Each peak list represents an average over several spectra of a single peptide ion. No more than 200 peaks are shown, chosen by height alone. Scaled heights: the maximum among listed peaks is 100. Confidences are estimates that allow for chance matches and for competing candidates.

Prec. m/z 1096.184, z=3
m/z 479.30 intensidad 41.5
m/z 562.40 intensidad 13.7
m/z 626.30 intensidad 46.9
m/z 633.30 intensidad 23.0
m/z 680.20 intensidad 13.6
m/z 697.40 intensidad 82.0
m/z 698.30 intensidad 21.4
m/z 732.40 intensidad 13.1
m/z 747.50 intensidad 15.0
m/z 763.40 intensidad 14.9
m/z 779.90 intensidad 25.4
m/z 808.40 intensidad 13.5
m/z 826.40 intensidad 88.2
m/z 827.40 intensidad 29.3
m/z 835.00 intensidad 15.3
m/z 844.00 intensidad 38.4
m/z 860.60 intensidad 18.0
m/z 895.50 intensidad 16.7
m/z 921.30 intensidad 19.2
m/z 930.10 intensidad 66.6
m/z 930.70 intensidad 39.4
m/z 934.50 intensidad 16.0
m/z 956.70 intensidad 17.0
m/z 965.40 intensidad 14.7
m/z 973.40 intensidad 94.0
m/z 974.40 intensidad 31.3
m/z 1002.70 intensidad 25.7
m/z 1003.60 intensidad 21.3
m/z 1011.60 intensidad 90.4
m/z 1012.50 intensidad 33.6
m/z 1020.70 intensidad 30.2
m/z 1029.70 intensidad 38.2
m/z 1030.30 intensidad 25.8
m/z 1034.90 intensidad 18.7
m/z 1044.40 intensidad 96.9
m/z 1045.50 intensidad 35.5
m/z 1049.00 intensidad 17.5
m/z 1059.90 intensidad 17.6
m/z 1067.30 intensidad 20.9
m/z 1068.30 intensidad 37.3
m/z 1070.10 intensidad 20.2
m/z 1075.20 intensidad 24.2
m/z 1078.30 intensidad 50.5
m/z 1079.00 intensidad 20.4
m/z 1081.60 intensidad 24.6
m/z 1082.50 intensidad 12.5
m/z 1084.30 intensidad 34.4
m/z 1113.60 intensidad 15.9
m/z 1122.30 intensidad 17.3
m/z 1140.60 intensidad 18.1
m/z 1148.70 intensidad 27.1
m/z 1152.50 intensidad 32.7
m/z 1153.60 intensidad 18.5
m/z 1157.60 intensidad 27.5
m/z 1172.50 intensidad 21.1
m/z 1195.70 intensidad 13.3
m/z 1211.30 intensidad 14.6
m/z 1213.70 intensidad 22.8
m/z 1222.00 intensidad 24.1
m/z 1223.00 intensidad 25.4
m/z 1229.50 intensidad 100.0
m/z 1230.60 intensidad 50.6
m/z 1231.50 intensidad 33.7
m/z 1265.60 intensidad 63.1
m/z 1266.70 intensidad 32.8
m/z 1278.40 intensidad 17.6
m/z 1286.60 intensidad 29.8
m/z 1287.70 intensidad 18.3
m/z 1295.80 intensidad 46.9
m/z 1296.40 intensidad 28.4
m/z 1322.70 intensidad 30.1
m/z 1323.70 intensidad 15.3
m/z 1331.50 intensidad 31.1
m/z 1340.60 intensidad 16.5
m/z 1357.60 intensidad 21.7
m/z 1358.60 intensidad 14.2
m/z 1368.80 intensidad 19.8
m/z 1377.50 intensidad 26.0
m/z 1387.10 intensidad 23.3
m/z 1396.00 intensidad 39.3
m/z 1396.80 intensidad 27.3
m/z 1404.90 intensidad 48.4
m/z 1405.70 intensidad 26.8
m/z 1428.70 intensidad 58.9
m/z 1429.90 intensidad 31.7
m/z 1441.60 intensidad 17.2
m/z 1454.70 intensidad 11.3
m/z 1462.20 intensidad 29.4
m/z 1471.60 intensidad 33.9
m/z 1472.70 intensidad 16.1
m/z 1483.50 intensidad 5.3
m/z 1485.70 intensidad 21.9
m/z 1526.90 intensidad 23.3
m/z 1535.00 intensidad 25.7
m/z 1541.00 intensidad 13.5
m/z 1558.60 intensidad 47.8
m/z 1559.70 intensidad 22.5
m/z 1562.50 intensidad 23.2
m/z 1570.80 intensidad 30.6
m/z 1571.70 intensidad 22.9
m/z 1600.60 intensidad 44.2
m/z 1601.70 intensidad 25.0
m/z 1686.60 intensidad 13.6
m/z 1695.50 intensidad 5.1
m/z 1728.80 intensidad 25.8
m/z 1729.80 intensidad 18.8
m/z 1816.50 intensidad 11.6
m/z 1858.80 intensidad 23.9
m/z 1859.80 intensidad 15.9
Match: YLEKPTTTFALYGDGASNQGQAFEAFNM(ox)AK (0.99)
Modifications: oxidation on M28
Formula: C147H216N36O48S
Monoisotopic mass: 3285.5288 Da
Explained intensity: 64%
Source protein: Pyruvate dehydrogenase E1 component subunit alpha, mitochondrial (pda1, Q10489)
Location: 200-229
Organism: Schizosaccharomyces pombe
Order taken from the database: Y1-E3, K4-T6, G15-A16, N27-A29
Annotated peaks: y4 = 479.30; y5 = 626.30; y6 = 697.40; y7 = 826.40; y8 = 973.40; y9 = 1044.40; y10 = 1172.50; y11 = 1229.50; y12 = 1357.60; y13 = 1471.60; y14 = 1558.60; y14++ = 779.90; y16 = 1686.60; y16++ = 844.00; y18 = 1858.80; y18++ = 930.10; y19++ = 1011.60; y20++ = 1068.30; y27++ = 1441.60; b6 = 732.40; b8 = 934.50; b9 = 1081.60; b10 = 1152.50; b11 = 1265.60; b11++ = 633.30; b12 = 1428.70; b13 = 1485.70; b14 = 1600.60; b16 = 1728.80; b18++ = 965.40; b19++ = 1029.70; b21++ = 1122.30; b22++ = 1157.60; b24++ = 1295.80; b25++ = 1331.50; b26++ = 1404.90; b29++ = 1570.80; y16-H2O++ = 835.00; b20-H2O++ = 1049.00; b22-H2O++ = 1148.70; b23-H2O++ = 1222.00; b24-H2O++ = 1286.60; y6 M+1 = 698.30; y7 M+1 = 827.40; y8 M+1 = 974.40; y9 M+1 = 1045.50; b9 M+1 = 1082.50; b10 M+1 = 1153.60; y11 M+1 = 1230.60; b11 M+1 = 1266.70; y12 M+1 = 1358.60; y13 M+1 = 1472.70; y14 M+1 = 1559.70; b14 M+1 = 1601.70; b16 M+1 = 1729.80; y18 M+1 = 1859.80

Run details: The sample was taken from Schizosaccharomyces pombe. Fragmentation type: CID. Fragment tolerance: 0.5 m/z.